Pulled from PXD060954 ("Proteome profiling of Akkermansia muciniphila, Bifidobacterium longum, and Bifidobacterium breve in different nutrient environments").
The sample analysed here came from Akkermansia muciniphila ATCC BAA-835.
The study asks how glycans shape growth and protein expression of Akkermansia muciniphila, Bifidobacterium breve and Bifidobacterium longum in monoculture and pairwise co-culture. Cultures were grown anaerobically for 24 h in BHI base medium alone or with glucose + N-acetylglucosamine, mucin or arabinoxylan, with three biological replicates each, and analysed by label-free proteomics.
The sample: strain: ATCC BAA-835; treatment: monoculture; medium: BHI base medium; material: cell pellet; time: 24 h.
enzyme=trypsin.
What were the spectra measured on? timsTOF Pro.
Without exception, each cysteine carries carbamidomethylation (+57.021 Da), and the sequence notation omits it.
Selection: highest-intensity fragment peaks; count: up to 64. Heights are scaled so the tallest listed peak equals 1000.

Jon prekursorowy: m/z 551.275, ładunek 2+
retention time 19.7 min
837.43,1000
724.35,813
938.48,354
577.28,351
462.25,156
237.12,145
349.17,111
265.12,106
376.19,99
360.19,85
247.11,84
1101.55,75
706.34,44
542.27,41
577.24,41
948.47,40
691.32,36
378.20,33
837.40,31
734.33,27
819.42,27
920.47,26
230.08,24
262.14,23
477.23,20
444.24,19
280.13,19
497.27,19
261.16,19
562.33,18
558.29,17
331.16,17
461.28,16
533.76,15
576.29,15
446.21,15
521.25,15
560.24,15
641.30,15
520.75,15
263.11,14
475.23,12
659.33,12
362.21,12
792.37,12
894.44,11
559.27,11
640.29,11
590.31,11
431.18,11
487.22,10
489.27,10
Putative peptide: YTLFDLSDK - very strong, 99%
Modifications: none
Backbone bonds with an ion: 7 of 8
Protein: Glutamate decarboxylase (Amuc_0372, B2UN99)
Location: 388-396
Protein's organism: Akkermansia muciniphila
Measured neutral mass: 1100.535 Da
Specificity: one end was not made by the enzyme
Assignments:
y2: 262.14
y3: 349.17
y4: 462.25
y5: 577.28
y6: 724.35
y7: 837.43
y8: 938.48
b2: 265.12
b3: 378.20
b5: 640.29
y3-H2O: 331.16
y4-H2O: 444.24
y5-H2O: 559.27
y6-H2O: 706.34
y7-H2O: 819.42
y8-H2O: 920.47
b2-H2O: 247.11
b3-H2O: 360.19
a2: 237.12
prec-H2O++: 542.27
prec: 1101.55
int(LF): 261.16
int(TLF): 362.21
int(LFD): 376.19
int(DLSD): 431.18
int(TLFD): 477.23
int(LFDL): 489.27